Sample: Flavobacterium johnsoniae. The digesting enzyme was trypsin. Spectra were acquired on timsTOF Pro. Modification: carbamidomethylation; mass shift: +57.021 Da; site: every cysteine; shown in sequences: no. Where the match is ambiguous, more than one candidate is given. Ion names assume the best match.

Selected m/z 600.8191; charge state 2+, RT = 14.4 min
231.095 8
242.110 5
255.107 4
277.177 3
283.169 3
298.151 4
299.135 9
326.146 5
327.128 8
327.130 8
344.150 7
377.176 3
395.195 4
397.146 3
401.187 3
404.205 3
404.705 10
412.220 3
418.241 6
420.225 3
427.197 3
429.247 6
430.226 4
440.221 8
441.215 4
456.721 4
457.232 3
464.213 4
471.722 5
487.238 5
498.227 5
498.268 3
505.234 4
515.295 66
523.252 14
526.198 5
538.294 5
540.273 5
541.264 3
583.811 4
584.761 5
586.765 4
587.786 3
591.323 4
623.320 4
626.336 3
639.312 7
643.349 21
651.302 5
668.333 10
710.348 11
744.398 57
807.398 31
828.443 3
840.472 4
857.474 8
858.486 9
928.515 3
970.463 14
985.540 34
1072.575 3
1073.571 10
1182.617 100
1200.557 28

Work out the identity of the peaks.
418.241 y4, 515.295 y5 +P, 643.349 y6 +Q, 744.398 y7 +T, 857.474 y8 +L, 429.247 y8 2+, 928.515 y9 +A, 985.540 y10 +G, 1072.575 y11 +S, 344.150 b4, 457.232 b5 +L, 498.268 y5-NH3, 626.336 y6-NH3, 840.472 y8-NH3, 255.107 b3-H2O, 326.146 b4-H2O, 327.130 b4-NH3, 440.221 b5-NH3, 540.273 b6-H2O, 541.264 b6-NH3, 668.333 b7-H2O

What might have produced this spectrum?
QSGALTQPAATR (prob. 0.99)

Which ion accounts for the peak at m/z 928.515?
m/z 928.515 = y9; the last 9 residues (ALTQPAATR), charge 1+.

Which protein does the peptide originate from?
Iron complex outermembrane recepter protein (SAMN05444388_101540, A0A1M5GRV9), residues 535 to 546.

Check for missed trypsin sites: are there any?
Missed sites: 0.

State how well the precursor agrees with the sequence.
The theoretical value, m/z 600.8202, yields a relative error of -1.8 ppm.